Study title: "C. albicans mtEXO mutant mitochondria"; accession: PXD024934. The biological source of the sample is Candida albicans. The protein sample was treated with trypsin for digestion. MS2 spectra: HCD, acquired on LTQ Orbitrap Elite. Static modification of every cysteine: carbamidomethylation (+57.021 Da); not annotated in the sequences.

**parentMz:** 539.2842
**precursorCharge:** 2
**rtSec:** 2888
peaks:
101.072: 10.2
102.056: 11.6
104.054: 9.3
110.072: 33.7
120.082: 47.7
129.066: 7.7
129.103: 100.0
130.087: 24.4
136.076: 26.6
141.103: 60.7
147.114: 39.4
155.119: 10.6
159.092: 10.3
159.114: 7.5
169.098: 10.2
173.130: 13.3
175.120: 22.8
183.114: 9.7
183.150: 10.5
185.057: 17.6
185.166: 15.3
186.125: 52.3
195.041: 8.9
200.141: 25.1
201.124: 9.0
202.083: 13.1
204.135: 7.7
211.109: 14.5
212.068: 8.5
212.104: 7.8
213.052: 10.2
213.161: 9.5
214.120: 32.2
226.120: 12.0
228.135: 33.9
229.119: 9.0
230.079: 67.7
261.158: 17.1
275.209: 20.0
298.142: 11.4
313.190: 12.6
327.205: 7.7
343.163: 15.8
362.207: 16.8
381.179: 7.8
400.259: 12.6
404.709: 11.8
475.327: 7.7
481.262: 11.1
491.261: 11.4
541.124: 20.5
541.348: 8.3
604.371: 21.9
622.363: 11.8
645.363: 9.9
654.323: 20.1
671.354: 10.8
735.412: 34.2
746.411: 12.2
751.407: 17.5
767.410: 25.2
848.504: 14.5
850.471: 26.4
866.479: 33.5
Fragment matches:
ion	m/z
y1 +K	147.11
y2 +K	275.21
y4 +SI	475.33
y5 +E	604.37
y6 +M	735.41
y7 +L	848.50
b2 +DN	230.08
b3 +L	343.16
y1-H2O	129.10
y1-NH3	130.09
b2-H2O	212.07
b2-NH3	213.05
a2	202.08
immonium E	102.06
immonium M	104.05
Putative peptide: DNLMESIKK (high, 90%)
Molecular formula: C45H80N12O16S | Calculated mass: 1076.5536 Da | Error: +0.2 ppm | Matched intensity: 32% | Backbone bonds with an ion: 6 of 8 | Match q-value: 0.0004 | Source protein: Large ribosomal subunit protein uL4m (YML6, A0A1D8PQQ9) | Residues: 210-218